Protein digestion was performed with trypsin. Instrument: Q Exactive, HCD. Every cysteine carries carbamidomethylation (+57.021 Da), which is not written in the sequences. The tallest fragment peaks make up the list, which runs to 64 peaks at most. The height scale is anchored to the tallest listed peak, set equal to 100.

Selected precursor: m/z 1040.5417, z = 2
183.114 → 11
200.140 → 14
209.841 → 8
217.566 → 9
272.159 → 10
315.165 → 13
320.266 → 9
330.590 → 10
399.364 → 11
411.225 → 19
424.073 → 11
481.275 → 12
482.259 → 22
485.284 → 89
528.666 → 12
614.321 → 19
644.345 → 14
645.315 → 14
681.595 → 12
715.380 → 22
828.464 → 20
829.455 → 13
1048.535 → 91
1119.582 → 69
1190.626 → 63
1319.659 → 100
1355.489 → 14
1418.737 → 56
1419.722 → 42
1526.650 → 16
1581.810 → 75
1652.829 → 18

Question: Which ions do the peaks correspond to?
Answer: y4 (485.284), y5 +E (614.321), y6 +T (715.380), y7 +L (828.464), y9 +GY (1048.535), y10 +A (1119.582), y11 +A (1190.626), y12 +E (1319.659), y13 +V (1418.737), y14 +Y (1581.810), y15 +A (1652.829), b3 +QVS (315.165), b4-17 (411.225), b5-18 (481.275), b5-17 (482.259), b6-18 (644.345), b6-17 (645.315), a2 (200.140), internal-SLA (272.159)

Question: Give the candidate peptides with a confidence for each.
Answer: QVSLAYVEAAGYLTEPVNR (confidence 99%)

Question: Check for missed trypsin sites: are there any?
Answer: No, none.

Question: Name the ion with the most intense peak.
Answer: It is y12 at m/z 1319.659: the last 12 residues (EAAGYLTEPVNR), charge 1+.

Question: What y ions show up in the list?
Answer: y4, y5, y6, y7, y9, y10, y11, y12, y13, y14 and y15.